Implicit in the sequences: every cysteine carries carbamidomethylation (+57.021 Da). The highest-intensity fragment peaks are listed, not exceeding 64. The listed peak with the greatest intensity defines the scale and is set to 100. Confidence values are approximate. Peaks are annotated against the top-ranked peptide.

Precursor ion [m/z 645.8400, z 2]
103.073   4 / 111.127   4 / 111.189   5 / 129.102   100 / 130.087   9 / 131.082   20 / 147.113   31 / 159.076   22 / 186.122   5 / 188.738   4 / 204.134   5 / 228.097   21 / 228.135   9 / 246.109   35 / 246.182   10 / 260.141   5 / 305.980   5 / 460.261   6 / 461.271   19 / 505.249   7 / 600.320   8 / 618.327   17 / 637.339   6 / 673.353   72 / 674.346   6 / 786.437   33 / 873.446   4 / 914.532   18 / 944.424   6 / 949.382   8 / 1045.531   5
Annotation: 147.113 -> y1, 246.182 -> y2, 461.271 -> y4, 673.353 -> y6, 786.437 -> y7, 914.532 -> y8, 159.076 -> b2, 246.109 -> b3, 505.249 -> b5, 618.327 -> b6, 129.102 -> y1-H2O, 130.087 -> y1-NH3, 228.097 -> b3-H2O, 600.320 -> b6-H2O, 131.082 -> a2, 260.141 -> int MK, 460.261 -> int SMKL
Proposed sequence: SASMKLPDNTVK
Estimated confidence: firm
Modified residues: none; Chemical formula: C54H95N15O19S; Calculated monoisotopic mass: 1289.6649 Da; Mass error: +0.4 ppm; Bond coverage: 8 of 11; Neutral mass: 1289.665 Da

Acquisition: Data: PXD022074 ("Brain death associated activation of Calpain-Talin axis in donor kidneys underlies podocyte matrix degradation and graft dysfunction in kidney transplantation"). The material is from Homo sapiens. Sample details: run type: fraction series; material: kidney cortex biopsy, pooled; fraction: gel slice 11. Peptides were generated by digestion with trypsin. The instrument in this experiment was Q Exactive HF.